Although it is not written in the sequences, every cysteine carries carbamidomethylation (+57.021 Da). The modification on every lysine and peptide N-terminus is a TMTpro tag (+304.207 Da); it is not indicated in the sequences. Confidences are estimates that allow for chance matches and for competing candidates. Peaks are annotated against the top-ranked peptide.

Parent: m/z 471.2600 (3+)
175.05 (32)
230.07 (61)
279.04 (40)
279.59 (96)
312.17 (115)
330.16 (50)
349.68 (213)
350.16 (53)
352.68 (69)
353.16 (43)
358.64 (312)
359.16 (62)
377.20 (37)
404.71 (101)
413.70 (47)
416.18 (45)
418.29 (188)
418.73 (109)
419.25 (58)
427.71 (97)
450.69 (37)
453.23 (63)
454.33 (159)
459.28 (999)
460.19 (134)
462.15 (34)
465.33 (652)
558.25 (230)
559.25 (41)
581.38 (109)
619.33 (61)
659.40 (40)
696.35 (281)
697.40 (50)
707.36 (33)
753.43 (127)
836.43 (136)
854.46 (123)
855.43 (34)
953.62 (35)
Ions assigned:
175.05: y1
312.17: y2
459.28: y3
230.07: y3²⁺
558.25: y4
279.59: y4²⁺
659.40: y5
330.16: y5²⁺
358.64: y6²⁺
416.18: y7²⁺
418.29: b1
581.38: b2
696.35: b3
753.43: b4
377.20: b4²⁺
854.46: b5
427.71: b5²⁺
953.62: b6
619.33: b8²⁺
349.68: y6-H2O²⁺
836.43: b5-H2O
418.73: b5-H2O²⁺
465.33: parent-H2O³⁺
460.19: y3 iso1
559.25: y4 iso1
697.40: b3 iso1
855.43: b5 iso1
Best candidate: LYDGTVFHR, probability 0.99
Modified residues: only the fixed ones | Molecular formula: C59[13C]7H99N15[15N]2O17 | Mass error: +0.1 ppm | Bond coverage: 8 of 8 | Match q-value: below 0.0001

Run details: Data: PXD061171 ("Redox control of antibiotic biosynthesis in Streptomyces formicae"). The sample was sourced from Streptomyces formicae. Sample details: material: whole-cell biomass; medium: SFM agar; time: 5 days growth. Peptides were generated by digestion with trypsin. Acquired on Orbitrap Eclipse with CID. Fragment masses are of low resolution, good to about 0.5 m/z.